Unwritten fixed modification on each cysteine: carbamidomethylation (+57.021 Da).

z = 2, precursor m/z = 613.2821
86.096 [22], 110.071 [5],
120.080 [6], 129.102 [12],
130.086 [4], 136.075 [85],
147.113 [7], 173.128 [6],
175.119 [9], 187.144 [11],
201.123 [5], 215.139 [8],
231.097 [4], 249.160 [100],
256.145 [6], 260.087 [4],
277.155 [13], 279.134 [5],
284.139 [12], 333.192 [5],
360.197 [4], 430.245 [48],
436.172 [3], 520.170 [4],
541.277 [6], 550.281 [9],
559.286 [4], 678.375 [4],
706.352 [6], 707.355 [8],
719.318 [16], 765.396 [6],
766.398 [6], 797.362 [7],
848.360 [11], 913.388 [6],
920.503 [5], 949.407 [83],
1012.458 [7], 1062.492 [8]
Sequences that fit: {"YITECEPWK": "99%"}
Mods: only the fixed ones
Chemical formula: C56H80N12O17S
Error: +0.9 ppm
Explained intensity: 81%
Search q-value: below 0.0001
Organism: Prevotella intermedia
Marked peaks: 86.096 [Imm-L/I] | 129.102 [y1-18] | 130.086 [y1-17] | 136.075 [Imm-Y] | 147.113 [y1] | 187.144 [int. IT-28] | 215.139 [int. IT] | 231.097 [int. TE] | 249.160 [a2] | 256.145 [int. PW-28] | 277.155 [b2] | 284.139 [int. PW] | 333.192 [y2] | 430.245 [y3] | 520.170 [int. TECE] | 541.277 [y4-18] | 559.286 [y4] | 719.318 [y5] | 848.360 [y6] | 949.407 [y7] | 1062.492 [y8]

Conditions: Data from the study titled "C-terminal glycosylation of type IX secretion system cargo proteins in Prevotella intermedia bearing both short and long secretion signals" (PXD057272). Derived from Prevotella intermedia ATCC 25611 = DSM 20706. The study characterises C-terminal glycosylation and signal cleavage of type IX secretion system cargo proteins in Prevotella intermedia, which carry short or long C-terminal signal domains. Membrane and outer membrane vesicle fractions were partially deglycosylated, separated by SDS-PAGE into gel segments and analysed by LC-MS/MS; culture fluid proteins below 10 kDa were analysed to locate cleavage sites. Experimental condition: strain: ATCC 25611; medium: brain-heart infusion and tryptic soy broth with hemin, vitamin K and cysteine; time: 24 h growth. Digestion enzyme: trypsin. The data come from Orbitrap Fusion Lumos.